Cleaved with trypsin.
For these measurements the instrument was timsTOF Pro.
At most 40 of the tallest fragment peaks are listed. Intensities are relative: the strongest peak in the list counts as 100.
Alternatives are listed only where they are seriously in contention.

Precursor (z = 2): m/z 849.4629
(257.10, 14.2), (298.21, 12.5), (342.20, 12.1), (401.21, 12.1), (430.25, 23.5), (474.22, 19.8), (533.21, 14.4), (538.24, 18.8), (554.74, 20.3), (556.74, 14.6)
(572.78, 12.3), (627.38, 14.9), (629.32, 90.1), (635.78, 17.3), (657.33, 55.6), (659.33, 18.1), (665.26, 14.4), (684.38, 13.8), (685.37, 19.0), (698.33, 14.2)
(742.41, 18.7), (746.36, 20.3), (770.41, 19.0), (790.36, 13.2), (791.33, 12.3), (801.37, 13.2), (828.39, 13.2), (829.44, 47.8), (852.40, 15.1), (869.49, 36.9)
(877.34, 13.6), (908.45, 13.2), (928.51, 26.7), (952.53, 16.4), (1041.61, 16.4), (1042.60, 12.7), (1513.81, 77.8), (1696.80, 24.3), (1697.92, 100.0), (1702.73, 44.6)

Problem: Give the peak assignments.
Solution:
y5: 629.32
y6 +I: 742.41
y7 +S: 829.44
y8 +V: 928.51
y9 +I: 1041.61
y13: 1513.81
b3 +IAL: 298.21
b6 +C[Carbamidomethyl]QA: 657.33
b7 +I: 770.41
b8 +V: 869.49
precursor: 1697.92

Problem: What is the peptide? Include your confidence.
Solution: {"IALC[Carbamidomethyl]QAIVSIPIDER": 0.99}

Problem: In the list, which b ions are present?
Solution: b3, b6, b7 and b8.

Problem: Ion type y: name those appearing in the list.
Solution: y5, y6, y7, y8, y9 and y13.

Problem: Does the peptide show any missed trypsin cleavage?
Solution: No.